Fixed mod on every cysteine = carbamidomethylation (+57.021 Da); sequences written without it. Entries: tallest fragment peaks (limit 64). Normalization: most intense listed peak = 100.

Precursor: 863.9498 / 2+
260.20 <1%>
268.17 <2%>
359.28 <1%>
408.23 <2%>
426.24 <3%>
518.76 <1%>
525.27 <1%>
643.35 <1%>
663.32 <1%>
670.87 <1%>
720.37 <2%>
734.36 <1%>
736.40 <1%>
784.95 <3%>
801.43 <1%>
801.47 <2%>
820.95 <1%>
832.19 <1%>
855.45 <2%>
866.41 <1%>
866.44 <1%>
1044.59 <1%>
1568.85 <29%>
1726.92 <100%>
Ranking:
1) SAPAVQEKDENAAGVIK [90%]
Modifications: none
Elemental formula: C73H123N21O27
Calculated monoisotopic mass: 1725.8897 Da
Mass error: -2.7 ppm
Explained intensity: 86%
Cleavages seen: 4 of 16
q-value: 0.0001
Precursor neutral mass: 1725.885 Da
Residues the ladder does not order: S1-A2, A4-V5, Q6-V15, I16-K17
Peak identities: 260.20 y2 | 408.23 b5-H2O | 426.24 b5 | 734.36 b15^2+ | 736.40 y14^2+ | 855.45 prec-NH3^2+ | 1568.85 y15 | 1726.92 prec

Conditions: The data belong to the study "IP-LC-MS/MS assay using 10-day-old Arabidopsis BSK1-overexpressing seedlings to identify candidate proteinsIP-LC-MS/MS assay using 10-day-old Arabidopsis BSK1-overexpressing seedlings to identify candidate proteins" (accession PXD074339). The sample is from Arabidopsis thaliana. Digested with trypsin. Fragmentation by CID; spectra measured on timsTOF Pro.